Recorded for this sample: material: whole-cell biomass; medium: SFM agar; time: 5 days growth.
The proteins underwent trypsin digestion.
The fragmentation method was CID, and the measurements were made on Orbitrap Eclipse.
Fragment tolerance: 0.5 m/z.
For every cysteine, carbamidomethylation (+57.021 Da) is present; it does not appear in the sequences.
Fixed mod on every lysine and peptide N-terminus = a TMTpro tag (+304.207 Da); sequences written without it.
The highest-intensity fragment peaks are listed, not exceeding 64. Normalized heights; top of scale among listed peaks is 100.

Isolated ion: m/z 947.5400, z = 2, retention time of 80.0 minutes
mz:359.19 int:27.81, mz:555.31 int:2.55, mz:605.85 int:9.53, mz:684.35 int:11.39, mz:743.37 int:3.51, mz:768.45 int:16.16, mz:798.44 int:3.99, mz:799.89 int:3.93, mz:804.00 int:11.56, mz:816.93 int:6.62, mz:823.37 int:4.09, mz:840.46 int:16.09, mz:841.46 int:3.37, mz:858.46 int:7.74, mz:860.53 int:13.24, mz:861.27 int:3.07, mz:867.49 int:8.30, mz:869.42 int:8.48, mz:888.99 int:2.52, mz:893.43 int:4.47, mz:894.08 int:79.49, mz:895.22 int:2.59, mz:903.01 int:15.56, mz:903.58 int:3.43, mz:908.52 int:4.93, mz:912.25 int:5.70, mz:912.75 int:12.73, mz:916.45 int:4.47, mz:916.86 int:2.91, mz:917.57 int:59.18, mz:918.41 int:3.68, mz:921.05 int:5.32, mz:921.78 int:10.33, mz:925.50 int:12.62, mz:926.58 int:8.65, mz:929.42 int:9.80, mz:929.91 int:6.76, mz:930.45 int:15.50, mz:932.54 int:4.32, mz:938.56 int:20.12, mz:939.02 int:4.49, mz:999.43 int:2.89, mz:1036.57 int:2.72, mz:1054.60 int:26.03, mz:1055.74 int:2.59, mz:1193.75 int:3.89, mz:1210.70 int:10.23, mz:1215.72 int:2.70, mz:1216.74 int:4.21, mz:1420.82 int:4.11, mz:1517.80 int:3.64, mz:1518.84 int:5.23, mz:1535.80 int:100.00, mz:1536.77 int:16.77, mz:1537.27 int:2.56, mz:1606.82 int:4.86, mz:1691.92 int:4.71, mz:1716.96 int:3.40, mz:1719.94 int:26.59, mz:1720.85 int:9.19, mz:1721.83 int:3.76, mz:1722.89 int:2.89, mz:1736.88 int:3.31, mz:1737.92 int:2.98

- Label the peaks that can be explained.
  359.19 -> y3+, 555.31 -> b2+, 605.85 -> y11++, 684.35 -> b3+, 768.45 -> b11++, 804.00 -> b12++, 823.37 -> b4-NH3+, 840.46 -> b4+, 841.46 -> b4+ 13C, 860.53 -> b13++, 938.56 -> precursor-H2O++, 1036.57 -> y10-H2O+, 1054.60 -> y10+, 1055.74 -> y10+ 13C, 1193.75 -> y11-NH3+, 1210.70 -> y11+, 1420.82 -> b10+, 1517.80 -> b11-H2O+, 1518.84 -> b11-NH3+, 1535.80 -> b11+, 1536.77 -> b11+ 13C, 1606.82 -> b12+, 1691.92 -> a13+, 1719.94 -> b13+, 1720.85 -> b13+ 13C

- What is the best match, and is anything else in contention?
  {"SYERPLTGVIDALR": "almost certain, 99%"}

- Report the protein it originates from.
  3-phosphoshikimate 1-carboxyvinyltransferase (aroA, A0A291QFR3), residues 129 to 142.

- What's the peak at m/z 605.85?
  The peak at m/z 605.85 is y11++: the last 11 residues (RPLTGVIDALR), charge 2+.

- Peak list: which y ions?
  y3, y10 and y11.